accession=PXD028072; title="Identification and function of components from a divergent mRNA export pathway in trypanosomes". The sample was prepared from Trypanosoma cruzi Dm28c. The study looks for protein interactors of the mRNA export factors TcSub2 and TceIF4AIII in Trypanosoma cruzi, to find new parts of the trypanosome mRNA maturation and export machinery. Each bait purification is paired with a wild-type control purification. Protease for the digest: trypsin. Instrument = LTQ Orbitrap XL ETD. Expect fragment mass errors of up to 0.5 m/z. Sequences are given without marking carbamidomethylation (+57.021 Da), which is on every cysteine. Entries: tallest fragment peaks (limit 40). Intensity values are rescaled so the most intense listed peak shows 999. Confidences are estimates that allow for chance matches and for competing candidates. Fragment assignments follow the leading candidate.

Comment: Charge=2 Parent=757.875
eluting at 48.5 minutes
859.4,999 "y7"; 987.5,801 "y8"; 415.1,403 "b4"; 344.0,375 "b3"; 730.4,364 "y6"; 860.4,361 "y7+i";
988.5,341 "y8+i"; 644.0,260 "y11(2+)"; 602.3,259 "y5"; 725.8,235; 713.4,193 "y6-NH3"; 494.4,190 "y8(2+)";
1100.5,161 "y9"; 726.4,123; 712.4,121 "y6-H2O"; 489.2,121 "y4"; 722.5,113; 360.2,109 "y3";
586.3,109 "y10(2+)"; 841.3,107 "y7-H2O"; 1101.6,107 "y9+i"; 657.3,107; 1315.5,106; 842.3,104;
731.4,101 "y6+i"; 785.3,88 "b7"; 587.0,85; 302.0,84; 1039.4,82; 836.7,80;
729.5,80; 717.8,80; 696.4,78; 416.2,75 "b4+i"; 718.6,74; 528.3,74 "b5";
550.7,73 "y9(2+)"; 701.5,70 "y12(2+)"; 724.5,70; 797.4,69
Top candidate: [Acetyl]-ADDAIKEQLENAR - confident, 99%
Modified residues: acetylation on the N-terminus; Explained intensity: 79%; Cleavages seen: 10 of 12; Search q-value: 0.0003; Protein: CCR4-NOT transcription complex subunit 10 (TCDM_03446, V5BT61); Location: 2-14; Organism: Trypanosoma cruzi; Neutral mass: 1513.735 Da